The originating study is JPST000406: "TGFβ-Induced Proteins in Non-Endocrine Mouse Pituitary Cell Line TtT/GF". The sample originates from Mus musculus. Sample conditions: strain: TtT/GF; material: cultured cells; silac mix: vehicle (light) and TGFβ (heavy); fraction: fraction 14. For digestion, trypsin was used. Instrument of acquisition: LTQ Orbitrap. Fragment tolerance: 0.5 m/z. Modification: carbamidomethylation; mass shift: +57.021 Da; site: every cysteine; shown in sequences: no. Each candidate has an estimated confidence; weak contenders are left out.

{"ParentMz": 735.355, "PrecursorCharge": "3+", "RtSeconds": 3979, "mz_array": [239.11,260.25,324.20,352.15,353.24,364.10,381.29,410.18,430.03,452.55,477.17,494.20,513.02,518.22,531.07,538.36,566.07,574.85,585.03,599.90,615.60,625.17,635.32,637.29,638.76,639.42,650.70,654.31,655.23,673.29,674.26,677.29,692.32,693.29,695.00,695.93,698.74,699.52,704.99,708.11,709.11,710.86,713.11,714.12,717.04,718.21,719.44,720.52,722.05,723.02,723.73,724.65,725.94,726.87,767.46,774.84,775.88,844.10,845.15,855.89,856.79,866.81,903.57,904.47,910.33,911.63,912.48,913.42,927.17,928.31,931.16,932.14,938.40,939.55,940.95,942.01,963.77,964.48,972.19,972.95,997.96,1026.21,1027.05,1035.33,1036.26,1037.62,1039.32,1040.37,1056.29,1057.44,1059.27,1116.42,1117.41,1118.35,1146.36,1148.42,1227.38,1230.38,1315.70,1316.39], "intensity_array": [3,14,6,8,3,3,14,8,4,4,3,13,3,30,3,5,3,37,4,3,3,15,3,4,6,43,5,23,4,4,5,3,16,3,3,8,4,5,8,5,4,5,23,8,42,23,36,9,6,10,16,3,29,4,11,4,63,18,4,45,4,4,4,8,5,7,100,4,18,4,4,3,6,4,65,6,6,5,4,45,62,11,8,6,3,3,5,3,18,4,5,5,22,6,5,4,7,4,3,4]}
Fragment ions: b2 (260.25), y3 (324.20), y4 (381.29), y5 (494.20), b9(2+) (518.22), b10(2+) (574.85), b11(2+) (639.42), y6 (654.31), y6 M+1 (655.23), b12(2+) (719.44), y12-17(2+) or y12-18(2+) (723.73), y7 (767.46), b13(2+) (775.88), b14(2+) (855.89), b15(2+) (912.48), y8 (927.17), y8 M+1 (928.31), b16(2+) (940.95), y17(2+) (972.95), b17(2+) (997.96), b18(2+) (1026.21), b9 (1035.33), b9 M+1 (1036.26), y9 (1056.29), y9 M+1 (1057.44), b10 (1148.42)
Matches: {"R[Label:13C(6)]PHETGGYMLECLCLGNGK[Label:13C(6)]": 0.99}
Elemental formula: C79[13C]12H146N28O29S3
Theoretical neutral mass: 2203.0375 Da
Share of listed intensity explained: 58%
Organism: Mus musculus
Measured neutral mass: 2203.043 Da